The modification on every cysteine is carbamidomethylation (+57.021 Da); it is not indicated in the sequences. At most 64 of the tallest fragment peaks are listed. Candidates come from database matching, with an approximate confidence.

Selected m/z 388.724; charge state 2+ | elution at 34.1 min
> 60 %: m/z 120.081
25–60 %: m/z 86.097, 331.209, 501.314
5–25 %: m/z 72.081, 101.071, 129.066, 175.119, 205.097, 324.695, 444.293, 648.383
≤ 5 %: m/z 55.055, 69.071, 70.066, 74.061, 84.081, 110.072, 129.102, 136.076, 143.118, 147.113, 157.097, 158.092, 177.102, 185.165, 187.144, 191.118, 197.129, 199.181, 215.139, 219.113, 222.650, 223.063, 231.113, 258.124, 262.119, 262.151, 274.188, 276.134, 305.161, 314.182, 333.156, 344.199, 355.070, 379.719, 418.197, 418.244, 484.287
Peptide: GAFGIGVR (confidence 65%); alternatively GAFGLGVR (confidence 35%)
Assigned peaks, assuming the first: 175.119 -> y1, 274.188 -> y2, 331.209 -> y3, 444.293 -> y4, 222.650 -> y4²⁺, 501.314 -> y5, 648.383 -> y6, 324.695 -> y6²⁺, 129.066 -> b2, 276.134 -> b3, 333.156 -> b4, 158.092 -> y1-NH3, 314.182 -> y3-NH3, 484.287 -> y5-NH3, 258.124 -> b3-H2O, 101.071 -> a2, 305.161 -> a4, 379.719 -> precursor-H2O²⁺, 129.102 -> GV-CO internal, 157.097 -> GV internal, 177.102 -> FG-CO internal, 191.118 -> AF-CO internal, 205.097 -> FG internal, 219.113 -> AF internal, 72.081 -> immonium V, 86.097 -> immonium L/I, 120.081 -> immonium F

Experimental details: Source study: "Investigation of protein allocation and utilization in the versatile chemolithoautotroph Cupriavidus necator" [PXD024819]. Species of origin: Cupriavidus necator H16. Sample details: strain: H16 (DSM 428); genome: GCA_000009285.2; material: whole cells; setting: chemostat steady state; medium: minimal medium, ammonium limitation (fructose carbon source); dilution rate: 0.20 per hour. Proteins were cut into peptides with trypsin. Note that the data were acquired on Q Exactive HF with HCD fragmentation.